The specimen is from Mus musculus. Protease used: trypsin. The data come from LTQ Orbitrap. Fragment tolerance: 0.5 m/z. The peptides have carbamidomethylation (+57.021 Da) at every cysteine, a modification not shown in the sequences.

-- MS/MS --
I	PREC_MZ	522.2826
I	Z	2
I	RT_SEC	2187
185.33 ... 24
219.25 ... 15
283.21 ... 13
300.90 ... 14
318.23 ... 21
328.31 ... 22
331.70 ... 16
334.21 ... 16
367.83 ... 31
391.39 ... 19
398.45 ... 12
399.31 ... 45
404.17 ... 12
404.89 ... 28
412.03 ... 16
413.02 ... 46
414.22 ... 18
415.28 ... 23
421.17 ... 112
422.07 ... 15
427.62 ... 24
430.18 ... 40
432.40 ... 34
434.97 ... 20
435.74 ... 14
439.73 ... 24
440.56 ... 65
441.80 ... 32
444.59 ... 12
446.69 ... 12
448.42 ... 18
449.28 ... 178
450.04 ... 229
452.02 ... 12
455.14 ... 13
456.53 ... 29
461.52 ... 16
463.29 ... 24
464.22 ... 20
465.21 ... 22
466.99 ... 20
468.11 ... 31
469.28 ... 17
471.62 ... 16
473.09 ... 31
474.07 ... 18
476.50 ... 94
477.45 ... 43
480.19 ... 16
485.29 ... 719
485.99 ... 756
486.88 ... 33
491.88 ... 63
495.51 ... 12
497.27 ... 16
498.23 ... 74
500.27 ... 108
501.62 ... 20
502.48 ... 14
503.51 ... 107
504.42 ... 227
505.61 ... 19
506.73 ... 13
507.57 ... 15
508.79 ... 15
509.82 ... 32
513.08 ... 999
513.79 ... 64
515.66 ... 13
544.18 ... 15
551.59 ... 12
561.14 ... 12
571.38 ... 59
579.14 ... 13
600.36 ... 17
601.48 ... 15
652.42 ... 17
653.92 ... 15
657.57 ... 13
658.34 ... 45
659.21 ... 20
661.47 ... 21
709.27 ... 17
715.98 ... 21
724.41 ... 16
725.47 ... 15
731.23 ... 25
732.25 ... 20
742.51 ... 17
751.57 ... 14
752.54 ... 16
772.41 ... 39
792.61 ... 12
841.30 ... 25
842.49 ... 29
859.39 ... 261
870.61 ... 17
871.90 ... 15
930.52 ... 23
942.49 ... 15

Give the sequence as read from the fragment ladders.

For precursor m/z 522.2826 and charge 2+: neutral mass 1042.551 Da.

Beginning at water plus a proton (19.018), read the y ions from the C-terminus:
y ion 328.31: +309.29 = a stretch that the mass alone does not identify
y ion 399.31: +71.00 = A
y ion 500.27: +100.96 = T
y ion 571.38: +71.11 = A
y ion 658.34: +86.96 = S
y ion 772.41: +114.07 = N
y ion 859.39: +86.98 = S
y ion 930.52: +71.13 = A
Spacing between the final y ion and MH+: 113.04 = L/I

From these steps alone: LASNSATA{309.29}. Read L as L or I.

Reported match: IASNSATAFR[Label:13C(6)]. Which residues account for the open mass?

FR[Label:13C(6)] accounts for the 309.29 gap (calc. 309.190).
The peptide's calculated mass is 1042.550 Da.

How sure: near certain
Ion assignments: 513.08 -> precursor-H2O++, 859.39 -> y_8, 421.17 -> y_8-H2O++, 500.27 -> y_4, 571.38 -> y_5, 399.31 -> y_3, 658.34 -> y_6, 430.18 -> y_8++, 772.41 -> y_7, 842.49 -> y_8-NH3, 930.52 -> y_9, 328.31 -> y_2, 659.21 -> y_6 isotope